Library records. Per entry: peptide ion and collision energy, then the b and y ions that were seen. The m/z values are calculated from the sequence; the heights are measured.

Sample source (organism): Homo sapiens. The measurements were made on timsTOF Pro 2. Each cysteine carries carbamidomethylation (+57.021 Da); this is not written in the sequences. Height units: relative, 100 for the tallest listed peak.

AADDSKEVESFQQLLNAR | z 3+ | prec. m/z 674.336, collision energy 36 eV
360.1990 100 y3
373.1354 39 b4
421.7458 57 y7^2+
460.1674 36 b5
473.2831 58 y4
495.2800 56 y8^2+
516.7277 63 b10^2+
586.3671 43 y5
654.2911 23 b12^2+
714.4257 83 y6
717.3050 7 b7
718.3204 32 b13^2+
816.3734 33 b8
824.9363 59 y14^2+
842.4843 58 y7
888.4260 69 b16^2+
939.9633 56 y16^2+
945.4160 17 b9
975.4818 70 y17^2+
989.5527 39 y8
1032.4480 31 b10
1076.5847 6 y9
1179.5165 65 b11
1433.7383 21 y12

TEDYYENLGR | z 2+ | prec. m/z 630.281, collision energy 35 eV
346.1245 100 b3
588.3100 71 y5
751.3734 97 y6
914.4366 84 y7
1029.4636 81 y8

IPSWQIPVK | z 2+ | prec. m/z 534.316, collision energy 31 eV
298.1761 23 b3
343.2340 32 y3
456.3181 27 y4
484.2554 30 b4
584.3766 51 y5
612.3140 100 b5
725.3981 35 b6
770.4559 26 y6
822.4509 34 b7
857.4880 42 y7
921.5193 33 b8
954.5407 88 y8

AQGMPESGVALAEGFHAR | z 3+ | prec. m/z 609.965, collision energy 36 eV
257.1244 65 b3
394.1959 86 y7^2+
530.2834 62 y4
672.3387 71 y13^2+
716.3475 100 y6
720.8651 86 y14^2+
786.3854 49 y15^2+
787.3846 41 y7
900.4686 30 y8
928.4193 45 b10
971.5057 48 y9
1127.5956 23 y11
1214.6277 49 y12

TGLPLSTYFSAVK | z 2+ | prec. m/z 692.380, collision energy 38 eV
272.1605 36 b3
369.2133 50 b4
404.2504 100 y4
482.2973 38 b5
551.3188 54 y5
714.3821 34 y6
815.4298 28 y7
902.4618 98 y8
1015.5459 54 y9
1112.5986 54 y10

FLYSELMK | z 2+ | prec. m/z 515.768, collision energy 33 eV
261.1598 74 b2
278.1533 38 y2
391.2374 60 y3
520.2800 27 y4
607.3120 72 y5
753.3818 51 b6
770.3753 100 y6
883.4594 42 y7
884.4222 49 b7

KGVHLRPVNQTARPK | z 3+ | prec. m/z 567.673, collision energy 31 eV
422.2510 70 b4
471.3038 27 y4
640.3833 44 y11^2+
700.4100 38 y6
708.9128 100 y12^2+
758.4470 93 y13^2+
786.9577 68 y14^2+